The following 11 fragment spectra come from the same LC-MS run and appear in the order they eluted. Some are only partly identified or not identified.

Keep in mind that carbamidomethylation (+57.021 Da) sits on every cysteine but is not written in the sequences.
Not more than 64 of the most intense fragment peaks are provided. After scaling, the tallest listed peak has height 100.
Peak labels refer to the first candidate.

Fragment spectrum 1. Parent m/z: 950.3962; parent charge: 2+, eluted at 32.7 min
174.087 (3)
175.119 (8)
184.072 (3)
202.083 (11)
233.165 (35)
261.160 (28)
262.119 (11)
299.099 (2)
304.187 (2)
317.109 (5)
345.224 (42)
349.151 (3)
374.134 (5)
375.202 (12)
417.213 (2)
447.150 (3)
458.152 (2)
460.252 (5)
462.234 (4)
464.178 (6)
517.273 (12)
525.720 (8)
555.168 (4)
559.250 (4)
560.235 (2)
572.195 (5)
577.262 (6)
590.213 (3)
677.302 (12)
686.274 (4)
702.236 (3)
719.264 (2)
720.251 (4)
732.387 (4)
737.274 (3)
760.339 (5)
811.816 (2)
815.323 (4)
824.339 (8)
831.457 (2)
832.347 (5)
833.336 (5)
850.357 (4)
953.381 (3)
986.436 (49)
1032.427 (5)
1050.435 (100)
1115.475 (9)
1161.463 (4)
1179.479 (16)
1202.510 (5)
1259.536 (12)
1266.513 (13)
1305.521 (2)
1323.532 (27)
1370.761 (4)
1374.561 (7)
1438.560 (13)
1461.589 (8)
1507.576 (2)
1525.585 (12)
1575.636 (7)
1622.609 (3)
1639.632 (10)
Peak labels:
175.12 → y1 +R
345.22 → y3 +GI
460.25 → y4 +N[+0.9840]
517.27 → y5 +G
677.30 → y6 +C
824.34 → y7 +M[+15.9949]
953.38 → y8 +E
1050.44 → y9 +P
525.72 → y9++
1179.48 → y10 +E
1266.51 → y11 +S
1323.53 → y12 +G
1438.56 → y13 +D
1525.59 → y14 +S
1639.63 → y15 +N
261.16 → b2 +IF
375.20 → b3 +N
462.23 → b4 +S
577.26 → b5 +D
850.36 → b8 +GSE
760.34 → y7-CH4SO
986.44 → y9-CH4SO
1032.43 → y9-H2O
1115.48 → y10-CH4SO
1161.46 → y10-H2O
1202.51 → y11-CH4SO
1259.54 → y12-CH4SO
1305.52 → y12-H2O
1374.56 → y13-CH4SO
1461.59 → y14-CH4SO
1507.58 → y14-H2O
1575.64 → y15-CH4SO
1622.61 → y15-NH3
559.25 → b5-H2O
560.24 → b5-NH3
832.35 → b8-H2O
833.34 → b8-NH3
233.17 → a2
174.09 → int NS-CO
184.07 → int NS-H2O
202.08 → int NS
262.12 → int FN
299.10 → int NSD-H2O
317.11 → int NSD
349.15 → int FNS
464.18 → int FNSD
Sequence: IFNSDGSEPEM[+15.9949]CGN[+0.9840]GIR - 99%
Calculated mass: 1898.7775 Da
Precursor error: +0.2 ppm
Backbone bonds with an ion: 14 of 16

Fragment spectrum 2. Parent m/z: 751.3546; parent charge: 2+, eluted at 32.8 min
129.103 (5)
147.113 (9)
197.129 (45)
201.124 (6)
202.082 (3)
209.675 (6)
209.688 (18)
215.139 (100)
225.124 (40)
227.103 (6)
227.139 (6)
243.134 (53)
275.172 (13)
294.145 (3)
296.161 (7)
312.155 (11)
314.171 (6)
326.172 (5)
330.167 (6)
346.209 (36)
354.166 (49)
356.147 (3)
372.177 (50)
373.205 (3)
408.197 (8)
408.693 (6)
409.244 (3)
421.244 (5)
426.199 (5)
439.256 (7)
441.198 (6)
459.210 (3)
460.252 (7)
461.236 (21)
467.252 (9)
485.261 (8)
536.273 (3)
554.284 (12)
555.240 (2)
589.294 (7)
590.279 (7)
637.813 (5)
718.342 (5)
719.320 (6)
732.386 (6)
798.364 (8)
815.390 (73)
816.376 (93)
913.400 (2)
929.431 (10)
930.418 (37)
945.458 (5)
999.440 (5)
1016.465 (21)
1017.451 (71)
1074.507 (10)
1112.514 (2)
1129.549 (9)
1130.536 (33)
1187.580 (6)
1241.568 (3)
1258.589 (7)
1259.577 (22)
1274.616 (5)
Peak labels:
147.11 → y1 +K
275.17 → y3 +GA
346.21 → y4 +A
461.24 → y5 +N[+0.9840]
590.28 → y6 +E
719.32 → y7 +E
816.38 → y8 +P
408.69 → y8++
930.42 → y9 +N
1017.45 → y10 +S
1130.54 → y11 +L
1259.58 → y12 +E
243.13 → b2 +EI
372.18 → b3 +E
485.26 → b4 +L
129.10 → y1-H2O
201.12 → y2-NH3
798.36 → y8-H2O
999.44 → y10-H2O
1112.51 → y11-H2O
1241.57 → y12-H2O
225.12 → b2-H2O
354.17 → b3-H2O
467.25 → b4-H2O
554.28 → b5-H2O
215.14 → a2
202.08 → int SN
227.10 → int PE
312.16 → int ELS-H2O
330.17 → int ELS
356.15 → int PEE
Sequence: EIELSNPEEN[+0.9840]AGAK - 95%
Calculated mass: 1500.6944 Da
Precursor error: +0.2 ppm
Backbone bonds with an ion: 11 of 13

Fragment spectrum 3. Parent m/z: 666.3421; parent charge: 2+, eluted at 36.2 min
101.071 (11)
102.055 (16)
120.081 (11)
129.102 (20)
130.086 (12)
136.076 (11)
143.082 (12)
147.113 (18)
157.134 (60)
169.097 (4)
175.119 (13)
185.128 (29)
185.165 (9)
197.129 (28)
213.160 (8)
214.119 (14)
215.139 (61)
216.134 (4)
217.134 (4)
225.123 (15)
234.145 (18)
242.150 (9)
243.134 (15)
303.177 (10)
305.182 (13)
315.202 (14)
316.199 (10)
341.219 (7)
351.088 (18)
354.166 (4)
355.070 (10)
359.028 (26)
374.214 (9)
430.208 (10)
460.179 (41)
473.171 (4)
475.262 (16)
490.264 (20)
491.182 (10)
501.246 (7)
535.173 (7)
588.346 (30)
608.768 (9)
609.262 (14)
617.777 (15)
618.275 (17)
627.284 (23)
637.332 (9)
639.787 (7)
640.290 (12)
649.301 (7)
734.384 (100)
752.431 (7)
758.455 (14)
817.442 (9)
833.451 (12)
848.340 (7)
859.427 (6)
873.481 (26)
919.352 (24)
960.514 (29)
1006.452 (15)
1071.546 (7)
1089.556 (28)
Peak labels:
175.12 → y1 +R
374.21 → y3 +QA
475.26 → y4 +T
588.35 → y5 +L
758.46 → y7 +GI
873.48 → y8 +N[+0.9840]
960.51 → y9 +S
1089.56 → y10 +E
243.13 → b2 +EI
1071.55 → y10-H2O
225.12 → b2-H2O
354.17 → b3-H2O
102.06 → a1
215.14 → a2
101.07 → imm Q
Sequence: EIESN[+0.9840]GILTQAR - 99%
Calculated mass: 1330.6729 Da
Precursor error: -2.4 ppm
Backbone bonds with an ion: 8 of 11

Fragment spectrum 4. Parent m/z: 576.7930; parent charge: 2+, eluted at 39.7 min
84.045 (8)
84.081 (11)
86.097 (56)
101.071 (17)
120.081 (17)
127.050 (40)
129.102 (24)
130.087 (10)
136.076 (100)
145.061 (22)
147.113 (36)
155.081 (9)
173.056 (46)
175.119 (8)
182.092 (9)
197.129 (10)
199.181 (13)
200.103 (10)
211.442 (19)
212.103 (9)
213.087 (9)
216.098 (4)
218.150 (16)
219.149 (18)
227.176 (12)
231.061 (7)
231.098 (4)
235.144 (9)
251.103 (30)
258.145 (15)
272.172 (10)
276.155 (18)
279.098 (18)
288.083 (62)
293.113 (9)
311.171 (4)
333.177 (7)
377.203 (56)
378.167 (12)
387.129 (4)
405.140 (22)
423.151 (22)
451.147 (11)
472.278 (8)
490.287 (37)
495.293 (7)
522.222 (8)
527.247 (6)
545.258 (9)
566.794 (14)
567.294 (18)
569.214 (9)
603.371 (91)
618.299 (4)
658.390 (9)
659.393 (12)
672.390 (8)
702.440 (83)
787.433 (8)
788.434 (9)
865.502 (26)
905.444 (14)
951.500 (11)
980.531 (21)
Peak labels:
147.11 → y1 +K
276.16 → y2 +E
377.20 → y3 +T
490.29 → y4 +L
603.37 → y5 +L
702.44 → y6 +V
865.50 → y7 +Y
980.53 → y8 +D
173.06 → b2 +GD
288.08 → b3 +D
451.15 → b4 +Y
129.10 → y1-H2O
130.09 → y1-NH3
258.15 → y2-H2O
472.28 → y4-H2O
145.06 → a2
423.15 → a4
199.18 → int LL-CO
213.09 → int TE-H2O
227.18 → int LL
231.06 → int DD
231.10 → int TE
251.10 → int DY-CO
279.10 → int DY
378.17 → int DYV
84.05 → imm E-H2O
84.08 → imm K-NH3
86.10 → imm L/I
136.08 → imm Y
Sequence: GDDYVLLTEK - 99%
Calculated mass: 1151.5710 Da
Precursor error: +0.4 ppm
Backbone bonds with an ion: 8 of 9

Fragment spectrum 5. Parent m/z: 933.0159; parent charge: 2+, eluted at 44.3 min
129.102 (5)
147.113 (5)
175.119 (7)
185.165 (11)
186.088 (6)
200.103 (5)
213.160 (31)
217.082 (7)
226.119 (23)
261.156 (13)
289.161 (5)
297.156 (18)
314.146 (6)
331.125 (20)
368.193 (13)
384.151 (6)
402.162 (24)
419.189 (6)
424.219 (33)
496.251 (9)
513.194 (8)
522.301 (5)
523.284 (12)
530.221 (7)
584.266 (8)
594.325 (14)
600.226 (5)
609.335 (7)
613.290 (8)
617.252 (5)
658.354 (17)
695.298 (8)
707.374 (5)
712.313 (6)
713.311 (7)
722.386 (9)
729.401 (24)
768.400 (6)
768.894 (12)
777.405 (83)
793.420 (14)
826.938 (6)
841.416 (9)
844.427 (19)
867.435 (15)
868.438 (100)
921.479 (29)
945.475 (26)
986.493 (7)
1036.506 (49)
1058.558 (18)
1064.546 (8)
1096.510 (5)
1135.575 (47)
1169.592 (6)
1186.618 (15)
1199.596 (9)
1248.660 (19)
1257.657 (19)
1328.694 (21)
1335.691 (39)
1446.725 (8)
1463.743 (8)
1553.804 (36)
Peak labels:
175.12 → y1 +R
289.16 → y2 +N
729.40 → y6
844.43 → y7 +N[+0.9840]
945.48 → y8 +T
1058.56 → y9 +L
1186.62 → y10 +Q
1257.66 → y11 +A
1328.69 → y12 +A
1553.80 → y14 +PQ
777.41 → y14++
826.94 → y15++ +V
213.16 → b2 +VL
1169.59 → y10-NH3
768.40 → y14-H2O++
768.89 → y14-NH3++
185.17 → a2
297.16 → int PQA
368.19 → int PQAA
496.25 → int PQAAQ
609.34 → int PQAAQL
Sequence: VLVPQAAQLTN[+0.9840]AQQLNR - 99%
Calculated mass: 1864.0167 Da
Precursor error: +0.3 ppm
Backbone bonds with an ion: 11 of 16

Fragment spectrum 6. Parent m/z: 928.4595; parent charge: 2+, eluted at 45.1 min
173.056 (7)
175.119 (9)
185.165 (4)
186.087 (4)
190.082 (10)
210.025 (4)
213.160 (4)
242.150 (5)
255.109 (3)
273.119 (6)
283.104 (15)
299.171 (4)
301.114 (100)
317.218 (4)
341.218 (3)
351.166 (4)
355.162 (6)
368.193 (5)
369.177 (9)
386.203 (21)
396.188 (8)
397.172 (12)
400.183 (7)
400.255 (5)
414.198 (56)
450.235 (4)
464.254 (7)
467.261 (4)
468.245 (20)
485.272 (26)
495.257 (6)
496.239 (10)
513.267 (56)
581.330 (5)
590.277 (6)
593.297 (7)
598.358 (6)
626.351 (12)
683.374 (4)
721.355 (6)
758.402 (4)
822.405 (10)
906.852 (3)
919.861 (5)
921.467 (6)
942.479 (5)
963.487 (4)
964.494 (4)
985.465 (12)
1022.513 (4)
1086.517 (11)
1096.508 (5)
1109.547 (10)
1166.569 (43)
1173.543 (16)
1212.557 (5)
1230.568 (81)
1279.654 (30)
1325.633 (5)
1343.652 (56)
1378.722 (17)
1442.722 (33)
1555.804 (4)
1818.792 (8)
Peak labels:
317.22 → y3 +GLK
464.25 → y4 +M[+15.9949]
593.30 → y5 +E
721.36 → y6 +Q
822.41 → y7 +T
985.47 → y8 +Y
1086.52 → y9 +T
1173.54 → y10 +S
1230.57 → y11 +G
1343.65 → y12 +I
1442.72 → y13 +V
1555.80 → y14 +I
173.06 → b2 +N[+0.9840]G
301.11 → b3 +Q
414.20 → b4 +I
513.27 → b5 +V
626.35 → b6 +I
683.37 → b7 +G
400.26 → y4-CH4SO
758.40 → y7-CH4SO
921.47 → y8-CH4SO
1022.51 → y9-CH4SO
1109.55 → y10-CH4SO
1166.57 → y11-CH4SO
1212.56 → y11-H2O
1279.65 → y12-CH4SO
1325.63 → y12-H2O
1378.72 → y13-CH4SO
283.10 → b3-H2O
396.19 → b4-H2O
397.17 → b4-NH3
495.26 → b5-H2O
496.24 → b5-NH3
273.12 → a3
386.20 → a4
485.27 → a5
598.36 → a6
185.17 → int IV-CO
186.09 → int GQ
213.16 → int IV
242.15 → int QI
299.17 → int GQI
341.22 → int QIV
Sequence: N[+0.9840]GQIVIGSTYTQEM[+15.9949]GLK - 95%
Calculated mass: 1854.9033 Da
Precursor error: +0.6 ppm
Backbone bonds with an ion: 13 of 16

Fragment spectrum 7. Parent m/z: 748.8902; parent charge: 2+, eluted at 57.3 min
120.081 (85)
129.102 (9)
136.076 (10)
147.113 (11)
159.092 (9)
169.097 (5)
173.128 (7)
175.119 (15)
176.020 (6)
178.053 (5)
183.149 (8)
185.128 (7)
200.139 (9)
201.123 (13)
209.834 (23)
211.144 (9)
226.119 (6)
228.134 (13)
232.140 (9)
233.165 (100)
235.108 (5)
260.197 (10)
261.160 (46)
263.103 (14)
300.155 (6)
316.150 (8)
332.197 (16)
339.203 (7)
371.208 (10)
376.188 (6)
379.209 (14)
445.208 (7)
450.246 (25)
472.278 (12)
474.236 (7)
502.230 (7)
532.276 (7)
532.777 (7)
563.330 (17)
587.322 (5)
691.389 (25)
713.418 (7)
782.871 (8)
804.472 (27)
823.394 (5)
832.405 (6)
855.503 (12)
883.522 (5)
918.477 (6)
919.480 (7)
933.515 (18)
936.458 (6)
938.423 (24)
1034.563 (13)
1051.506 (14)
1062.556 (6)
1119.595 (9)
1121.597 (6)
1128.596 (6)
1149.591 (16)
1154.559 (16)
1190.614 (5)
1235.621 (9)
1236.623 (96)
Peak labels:
175.12 → y1 +R
232.14 → y2 +G
379.21 → y3 +F
450.25 → y4 +A
563.33 → y5 +I
691.39 → y6 +Q
804.47 → y7 +L
933.52 → y8 +E
1034.56 → y9 +T
1121.60 → y10 +S
1236.62 → y11 +S[+27.9949]
261.16 → b2 +FL
376.19 → b3 +S[+27.9949]
445.21 → b4-H2O
233.17 → a2
185.13 → int IA
316.15 → int LS[+27.9949]S
332.20 → int IAF
120.08 → imm F
Sequence: FLS[+27.9949]STELQIAFGR - 70%; FLSS[+27.9949]TELQIAFGR - 20%
These differ only in where the modification sits.

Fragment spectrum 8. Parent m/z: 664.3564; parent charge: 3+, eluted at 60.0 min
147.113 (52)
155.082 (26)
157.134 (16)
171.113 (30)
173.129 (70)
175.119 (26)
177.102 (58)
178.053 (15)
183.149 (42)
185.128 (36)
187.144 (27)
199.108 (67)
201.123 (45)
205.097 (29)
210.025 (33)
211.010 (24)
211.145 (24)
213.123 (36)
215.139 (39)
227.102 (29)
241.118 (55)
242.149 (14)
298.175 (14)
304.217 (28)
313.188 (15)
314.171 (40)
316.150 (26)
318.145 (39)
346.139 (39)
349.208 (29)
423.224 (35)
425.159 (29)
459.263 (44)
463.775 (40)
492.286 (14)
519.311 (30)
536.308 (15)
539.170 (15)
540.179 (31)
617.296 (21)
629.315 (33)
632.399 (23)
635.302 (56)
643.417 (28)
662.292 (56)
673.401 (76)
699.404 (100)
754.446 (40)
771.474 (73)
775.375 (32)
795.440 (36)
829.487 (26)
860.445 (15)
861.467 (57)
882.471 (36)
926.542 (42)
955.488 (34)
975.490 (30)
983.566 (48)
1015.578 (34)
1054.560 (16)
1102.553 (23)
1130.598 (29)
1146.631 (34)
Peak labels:
147.11 → y1 +K
349.21 → y3 +TT
519.31 → y5 +GI
632.40 → y6 +L
861.47 → y8 +ND
215.14 → b2 +IT
629.32 → b6
1130.60 → b11
187.14 → a2
Sequence: ITN[+0.9840]AEVLTSSLNDLGITTK - 80%

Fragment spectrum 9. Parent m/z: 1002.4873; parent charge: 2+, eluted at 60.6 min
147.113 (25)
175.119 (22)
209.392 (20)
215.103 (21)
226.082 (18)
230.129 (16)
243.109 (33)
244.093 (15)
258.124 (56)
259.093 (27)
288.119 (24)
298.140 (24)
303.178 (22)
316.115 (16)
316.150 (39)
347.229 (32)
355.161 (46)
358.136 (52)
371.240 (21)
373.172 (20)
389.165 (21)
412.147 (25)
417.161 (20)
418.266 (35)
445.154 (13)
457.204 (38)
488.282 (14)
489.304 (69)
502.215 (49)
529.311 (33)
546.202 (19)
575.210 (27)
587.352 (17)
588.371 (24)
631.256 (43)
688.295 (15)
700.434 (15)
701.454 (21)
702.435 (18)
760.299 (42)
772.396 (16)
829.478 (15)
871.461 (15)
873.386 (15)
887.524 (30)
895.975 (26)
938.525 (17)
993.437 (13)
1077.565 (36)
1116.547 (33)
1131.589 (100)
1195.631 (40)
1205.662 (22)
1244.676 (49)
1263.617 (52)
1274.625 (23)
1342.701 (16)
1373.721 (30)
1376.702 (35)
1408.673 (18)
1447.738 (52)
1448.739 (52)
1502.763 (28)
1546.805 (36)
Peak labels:
147.11 → y1 +K
347.23 → y3 +SI
418.27 → y4 +A
489.30 → y5 +A
588.37 → y6 +V
701.45 → y7 +L
887.52 → y9 +GE
1131.59 → y11 +ED
1244.68 → y12 +I
1373.72 → y13 +E
1502.76 → y14 +E
215.10 → b2 +[+27.9949]-SV
316.15 → b3 +T
373.17 → b4 +G
502.22 → b5 +E
631.26 → b6 +E
760.30 → b7 +E
873.39 → b8 +I
298.14 → b3-H2O
355.16 → b4-H2O
288.12 → int TGE
316.12 → int GEE
417.16 → int TGEE
445.15 → int GEEE
Sequence: [+27.9949]-SVTGEEEIEDGELVAASIK - 75%; S[+27.9949]VTGEEEIEDGELVAASIK - 15%
These differ only in where the modification sits.

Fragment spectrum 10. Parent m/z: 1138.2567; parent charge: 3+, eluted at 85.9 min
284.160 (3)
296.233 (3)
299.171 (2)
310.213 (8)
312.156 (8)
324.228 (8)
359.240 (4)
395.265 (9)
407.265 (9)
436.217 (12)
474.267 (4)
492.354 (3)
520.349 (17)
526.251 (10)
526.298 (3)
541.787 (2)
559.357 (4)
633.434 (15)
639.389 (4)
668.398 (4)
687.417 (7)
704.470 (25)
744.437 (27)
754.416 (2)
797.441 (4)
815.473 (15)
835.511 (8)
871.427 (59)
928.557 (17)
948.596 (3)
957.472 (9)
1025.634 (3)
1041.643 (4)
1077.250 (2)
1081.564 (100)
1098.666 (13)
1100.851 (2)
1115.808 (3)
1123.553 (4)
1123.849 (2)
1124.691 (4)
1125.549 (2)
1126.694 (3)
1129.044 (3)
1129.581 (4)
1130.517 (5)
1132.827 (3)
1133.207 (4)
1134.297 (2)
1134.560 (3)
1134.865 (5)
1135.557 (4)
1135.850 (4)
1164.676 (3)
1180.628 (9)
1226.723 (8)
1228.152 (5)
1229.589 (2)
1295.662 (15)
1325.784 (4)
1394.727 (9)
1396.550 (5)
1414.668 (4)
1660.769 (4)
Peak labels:
559.36 → y5
687.42 → y7 +GA
744.44 → y8 +G
815.47 → y9 +A
928.56 → y10 +L
1041.64 → y11 +I
1098.67 → y12 +G
1226.72 → y13 +Q
1325.78 → y14 +V
1228.15 → y24++
668.40 → b7
797.44 → b8 +E
957.47 → b9 +C
1660.77 → b15
299.17 → int QGI
Sequence: LGVLDAVECPPTFCTPSELVQGILAGGASALLR as its M+1 isotope - 90%
Calculated mass: 3410.7578 Da
Backbone bonds with an ion: 13 of 32

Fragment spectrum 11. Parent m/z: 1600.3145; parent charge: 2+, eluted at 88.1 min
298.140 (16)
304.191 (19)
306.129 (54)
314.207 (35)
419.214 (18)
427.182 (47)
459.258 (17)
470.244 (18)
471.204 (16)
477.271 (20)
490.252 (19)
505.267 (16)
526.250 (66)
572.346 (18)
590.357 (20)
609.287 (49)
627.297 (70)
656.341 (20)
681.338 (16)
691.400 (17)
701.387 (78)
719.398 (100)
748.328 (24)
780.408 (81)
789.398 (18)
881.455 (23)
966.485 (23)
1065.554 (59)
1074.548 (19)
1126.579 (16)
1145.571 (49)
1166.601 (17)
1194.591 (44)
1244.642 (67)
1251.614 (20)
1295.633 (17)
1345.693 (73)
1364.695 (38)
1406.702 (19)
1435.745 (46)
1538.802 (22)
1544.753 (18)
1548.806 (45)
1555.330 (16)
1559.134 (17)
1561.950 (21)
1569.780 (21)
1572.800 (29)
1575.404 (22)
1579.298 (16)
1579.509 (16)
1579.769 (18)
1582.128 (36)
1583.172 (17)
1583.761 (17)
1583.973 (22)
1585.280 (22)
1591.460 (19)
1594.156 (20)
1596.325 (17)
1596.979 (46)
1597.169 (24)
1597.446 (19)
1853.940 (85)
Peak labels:
306.13 → y3 +TGE
419.21 → y4 +I
490.25 → y5 +A
789.40 → y8 +EGL
1074.55 → y10 +WV
1853.94 → y18
314.21 → b3 +TIV
477.27 → b4 +Y
590.36 → b5 +L
719.40 → b6 +E
1145.57 → b10
1244.64 → b11 +V
1345.69 → b12 +T
459.26 → b4-H2O
572.35 → b5-H2O
701.39 → b6-H2O
691.40 → a6
298.14 → int PEA
427.18 → int EPEA
470.24 → int VCPL
471.20 → int PGGVC
505.27 → int VYLE
526.25 → int PEAEV
627.30 → int PEAEVT
Sequence: TIVYLEPEAEVTPGGVCPLVWVEGLAITGE as its M+1 isotope - 90%
Calculated mass: 3197.6206 Da
Backbone bonds with an ion: 12 of 29

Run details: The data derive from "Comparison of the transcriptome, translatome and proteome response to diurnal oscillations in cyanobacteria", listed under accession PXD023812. Organism: Synechocystis sp. PCC 6803 substr. GT-I. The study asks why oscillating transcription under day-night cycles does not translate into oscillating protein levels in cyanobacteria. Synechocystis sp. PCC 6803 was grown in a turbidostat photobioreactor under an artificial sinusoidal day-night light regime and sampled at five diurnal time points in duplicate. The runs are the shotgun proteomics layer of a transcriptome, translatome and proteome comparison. Recorded for this sample: strain: PCC 6803 substrain GT-I; material: cells; medium: BG-11; setting: turbidostat photobioreactor, artificial day-night light regime, 7% CO2. The peptides result from digestion with trypsin. Which instrument and fragmentation? Q Exactive HF and HCD.